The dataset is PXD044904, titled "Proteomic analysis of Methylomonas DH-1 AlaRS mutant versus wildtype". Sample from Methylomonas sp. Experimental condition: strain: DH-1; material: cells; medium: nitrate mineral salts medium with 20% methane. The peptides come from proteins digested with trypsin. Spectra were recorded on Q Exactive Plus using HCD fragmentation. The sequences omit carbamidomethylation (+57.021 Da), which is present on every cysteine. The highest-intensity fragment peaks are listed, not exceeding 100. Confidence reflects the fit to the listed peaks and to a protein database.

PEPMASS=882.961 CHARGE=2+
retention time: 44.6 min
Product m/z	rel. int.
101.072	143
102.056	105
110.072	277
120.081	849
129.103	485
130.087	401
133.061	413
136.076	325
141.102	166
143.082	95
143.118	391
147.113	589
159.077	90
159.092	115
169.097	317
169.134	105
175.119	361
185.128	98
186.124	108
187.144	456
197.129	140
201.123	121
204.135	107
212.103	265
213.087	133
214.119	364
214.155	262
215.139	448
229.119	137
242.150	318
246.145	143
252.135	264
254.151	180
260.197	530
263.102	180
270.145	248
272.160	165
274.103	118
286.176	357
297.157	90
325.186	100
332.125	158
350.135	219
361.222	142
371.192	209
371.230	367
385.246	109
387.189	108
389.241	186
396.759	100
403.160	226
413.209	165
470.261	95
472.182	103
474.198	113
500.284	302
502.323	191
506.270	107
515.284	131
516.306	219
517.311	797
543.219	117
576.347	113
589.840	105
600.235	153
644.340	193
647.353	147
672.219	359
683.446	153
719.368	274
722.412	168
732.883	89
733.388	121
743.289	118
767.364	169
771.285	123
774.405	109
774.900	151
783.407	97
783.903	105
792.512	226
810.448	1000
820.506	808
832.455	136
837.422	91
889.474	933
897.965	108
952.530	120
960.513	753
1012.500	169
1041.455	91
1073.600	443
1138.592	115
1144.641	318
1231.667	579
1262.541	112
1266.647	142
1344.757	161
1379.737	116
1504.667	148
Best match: FDSALSALAGLSDGVSVR
Confidence: almost certain
Chemical formula: C76H125N21O27; Theoretical neutral mass: 1763.9054 Da; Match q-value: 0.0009
Fragment assignments: {"120.081": "Imm-F", "175.119": "y1", "242.150": "LAG internal", "254.151": "SAL-H2O internal", "263.102": "b2", "272.160": "SAL internal", "274.103": "DSA internal", "286.176": "VSV internal", "332.125": "b3-H2O", "350.135": "b3", "361.222": "y3", "385.246": "LSAL internal", "387.189": "DSAL internal", "403.160": "b4-H2O", "500.284": "y5-NH3", "517.311": "y5", "719.368": "y7", "832.455": "y8", "889.474": "y9", "960.513": "y10", "1073.600": "y11", "1144.641": "y12", "1231.667": "y13", "1344.757": "y14"}